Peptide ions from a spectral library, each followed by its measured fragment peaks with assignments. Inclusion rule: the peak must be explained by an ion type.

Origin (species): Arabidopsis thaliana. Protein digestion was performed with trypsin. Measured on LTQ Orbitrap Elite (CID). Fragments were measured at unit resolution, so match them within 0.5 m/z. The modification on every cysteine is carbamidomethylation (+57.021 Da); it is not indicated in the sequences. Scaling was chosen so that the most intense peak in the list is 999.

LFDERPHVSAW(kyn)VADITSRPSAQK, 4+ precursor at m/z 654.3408
261.2 41 b2
494.6 281 y9(2+)
541.5 119 b9(2+)
587.6 102 y11(2+)
672.0 57 b11(2+)
721.8 227 b12(2+)
747.3 355 y20(3+)
767.6 40 y14(2+)
779.8 160 y21-H2O(3+) or y21-NH3(3+)
785.6 999 y21(3+)
811.1 217 y15(2+)
814.8 215 b14(2+)
834.8 454 y22(3+)
895.6 78 b7
How sure: 0.85

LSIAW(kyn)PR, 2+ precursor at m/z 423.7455
157.1 652 y1-H2O
201.3 296 b2
272.2 132 y2
323.9 334 y5(2+)
414.8 934 precursor-H2O(2+)
462.4 549 y3
533.4 329 y4
646.4 999 y5
733.4 163 y6
How sure: 0.90

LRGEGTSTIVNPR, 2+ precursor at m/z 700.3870
496.6 149 b5-NH3
566.1 401 y11(2+)
691.5 999 precursor-H2O(2+)
786.8 223 y7
944.9 344 y9
1015.0 230 b10
1073.8 284 y10
1110.9 295 b11-H2O
1128.9 560 b11
1130.9 739 y11
How sure: 0.98